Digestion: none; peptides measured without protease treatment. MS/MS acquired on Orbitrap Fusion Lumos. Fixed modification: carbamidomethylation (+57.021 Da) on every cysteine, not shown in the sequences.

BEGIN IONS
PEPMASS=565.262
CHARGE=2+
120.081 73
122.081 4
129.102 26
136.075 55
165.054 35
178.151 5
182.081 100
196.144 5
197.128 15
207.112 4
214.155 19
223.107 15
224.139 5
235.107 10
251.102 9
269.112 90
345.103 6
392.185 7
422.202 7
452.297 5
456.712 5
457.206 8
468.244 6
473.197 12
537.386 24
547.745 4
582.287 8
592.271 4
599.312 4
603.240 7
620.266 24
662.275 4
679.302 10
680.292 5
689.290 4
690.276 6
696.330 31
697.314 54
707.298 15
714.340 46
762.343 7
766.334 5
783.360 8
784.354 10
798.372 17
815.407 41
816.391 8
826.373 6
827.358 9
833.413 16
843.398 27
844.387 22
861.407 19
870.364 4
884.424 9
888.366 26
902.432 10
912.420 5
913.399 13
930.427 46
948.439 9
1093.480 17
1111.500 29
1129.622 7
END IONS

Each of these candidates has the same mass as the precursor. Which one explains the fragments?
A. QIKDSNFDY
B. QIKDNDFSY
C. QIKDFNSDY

Candidate B: QIKDNDFSY. Totals of matched b and y ions: 4 for A, 7 for B and 4 for C.

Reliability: 99%
Labelled peaks: 120.08 [F immonium] | 136.08 [Y immonium] | 182.08 [y1+] | 207.11 [int. FS-CO] | 214.16 [a2+] | 224.14 [b2-H2O+] | 235.11 [int. FS] | 251.10 [y2-H2O+] | 269.11 [y2+] | 345.10 [int. DND] | 422.20 [b7-H2O++] | 468.24 [b4-NH3+] | 473.20 [int. KDND] | 582.29 [b5-NH3+] | 599.31 [b5+] | 696.33 [b6-H2O+] | 697.31 [b6-NH3+] | 714.34 [b6+] | 833.41 [a7+] | 843.40 [b7-H2O+] | 844.39 [b7-NH3+] | 861.41 [b7+] | 870.36 [y7-H2O+] | 888.37 [y7+] | 930.43 [b8-H2O+] | 948.44 [b8+]